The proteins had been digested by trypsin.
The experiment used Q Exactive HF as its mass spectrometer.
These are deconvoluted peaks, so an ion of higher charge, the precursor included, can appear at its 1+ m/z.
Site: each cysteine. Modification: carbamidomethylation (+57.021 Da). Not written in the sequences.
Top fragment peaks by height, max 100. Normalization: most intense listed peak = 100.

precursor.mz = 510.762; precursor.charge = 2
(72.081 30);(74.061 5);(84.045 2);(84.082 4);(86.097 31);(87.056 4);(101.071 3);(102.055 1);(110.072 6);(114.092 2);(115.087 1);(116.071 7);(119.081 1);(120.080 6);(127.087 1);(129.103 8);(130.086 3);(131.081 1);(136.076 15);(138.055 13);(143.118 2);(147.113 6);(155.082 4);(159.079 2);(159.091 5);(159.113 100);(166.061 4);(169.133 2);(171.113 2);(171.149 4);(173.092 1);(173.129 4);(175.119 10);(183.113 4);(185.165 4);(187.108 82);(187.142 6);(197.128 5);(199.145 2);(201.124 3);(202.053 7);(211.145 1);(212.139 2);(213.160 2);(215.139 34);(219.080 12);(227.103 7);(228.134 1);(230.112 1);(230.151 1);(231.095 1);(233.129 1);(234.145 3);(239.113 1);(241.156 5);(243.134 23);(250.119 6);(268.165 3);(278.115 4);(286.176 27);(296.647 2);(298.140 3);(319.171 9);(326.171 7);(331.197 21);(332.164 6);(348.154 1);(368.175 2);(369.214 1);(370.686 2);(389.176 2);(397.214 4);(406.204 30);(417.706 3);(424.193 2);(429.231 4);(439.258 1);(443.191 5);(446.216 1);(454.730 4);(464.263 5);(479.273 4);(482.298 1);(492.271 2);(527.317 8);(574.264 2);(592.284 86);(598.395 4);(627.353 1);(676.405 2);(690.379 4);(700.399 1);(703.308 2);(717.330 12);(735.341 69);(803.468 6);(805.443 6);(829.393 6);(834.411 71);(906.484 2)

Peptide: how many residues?
9 residues in total.

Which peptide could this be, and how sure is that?
SVVE(me)WSGSR
Estimated confidence: probable, 90%

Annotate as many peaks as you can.
  175.119 y1
  319.171 y3
  406.204 y4
  592.284 y5
  296.647 y5 2+
  735.341 y6
  368.175 y6 2+
  834.411 y7
  417.706 y7 2+
  187.108 b2
  286.176 b3
  429.231 b4
  389.176 y4-NH3
  717.330 y6-H2O
  268.165 b3-H2O
  159.113 a2
  171.149 int(VV-CO)
  199.145 int(VV)
  215.139 int(VE(me)-CO)
  243.134 int(VE(me))
  72.081 imm(V)
  159.091 imm(W)

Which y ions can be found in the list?
y1, y3, y4, y5, y6 and y7.